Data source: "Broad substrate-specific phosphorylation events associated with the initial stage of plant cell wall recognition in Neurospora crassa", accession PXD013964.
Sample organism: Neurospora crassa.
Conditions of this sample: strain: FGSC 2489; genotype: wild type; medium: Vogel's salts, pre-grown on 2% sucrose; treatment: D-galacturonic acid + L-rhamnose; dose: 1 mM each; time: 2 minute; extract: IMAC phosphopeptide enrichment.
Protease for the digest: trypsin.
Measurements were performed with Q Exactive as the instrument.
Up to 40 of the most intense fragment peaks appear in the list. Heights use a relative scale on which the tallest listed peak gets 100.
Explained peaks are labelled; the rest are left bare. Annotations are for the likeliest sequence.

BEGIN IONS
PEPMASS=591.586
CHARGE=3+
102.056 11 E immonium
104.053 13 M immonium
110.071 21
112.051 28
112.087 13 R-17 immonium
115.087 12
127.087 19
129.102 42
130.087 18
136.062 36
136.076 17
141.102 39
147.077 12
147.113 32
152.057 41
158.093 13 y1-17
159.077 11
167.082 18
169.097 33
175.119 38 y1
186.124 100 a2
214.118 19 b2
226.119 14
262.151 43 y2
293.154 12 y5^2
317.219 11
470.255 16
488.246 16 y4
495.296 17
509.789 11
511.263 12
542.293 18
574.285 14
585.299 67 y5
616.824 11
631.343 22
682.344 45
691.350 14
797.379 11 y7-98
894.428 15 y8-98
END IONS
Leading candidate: NVMIRS[Phospho]PT[Phospho]EPPESR, very strong
Modified residues: phosphorylation on S6 and phosphorylation on T8; Chemical formula: C67H115N21O29P2S; Theoretical neutral mass: 1771.7366 Da; Explained intensity: 39%; Bond coverage: 5 of 13; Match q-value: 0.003; Protein: Apopolysialoglycoprotein (NCU02006, Q7SFM6); Residues: 396-409; Neutral mass: 1771.736 Da; Order not shown by the fragments: N1-V2, M3-E9, P11-E12